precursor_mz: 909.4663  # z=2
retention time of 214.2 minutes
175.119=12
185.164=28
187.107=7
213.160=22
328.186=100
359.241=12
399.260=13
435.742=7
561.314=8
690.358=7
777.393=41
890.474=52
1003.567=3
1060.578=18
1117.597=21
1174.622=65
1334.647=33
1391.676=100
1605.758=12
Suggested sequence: VLDVGC[Carbamidomethyl]GGGILSEAMALR [99%]
Chemical formula: C76H132N22O25S2
Theoretical neutral mass: 1816.9175 Da
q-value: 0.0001
Residues the ladder does not order: V1-L2, A14-M15, A16-L17
Identified fragments:
175.119=12 "y1"
185.164=28 "a2"
187.107=7 "?"
213.160=22 "b2"
328.186=100 "b3"
359.241=12 "y3"
399.260=13 "?"
435.742=7 "?"
561.314=8 "y5"
690.358=7 "y6"
777.393=41 "y7"
890.474=52 "y8"
1003.567=3 "y9"
1060.578=18 "y10"
1117.597=21 "y11"
1174.622=65 "y12"
1334.647=33 "y13"
1391.676=100 "y14"
1605.758=12 "y16"

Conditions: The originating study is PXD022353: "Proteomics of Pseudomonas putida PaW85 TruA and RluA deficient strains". This sample is of Pseudomonas putida KT2440 origin. The proteins were cleaved with trypsin. Mass spectrometer used: LTQ Orbitrap XL.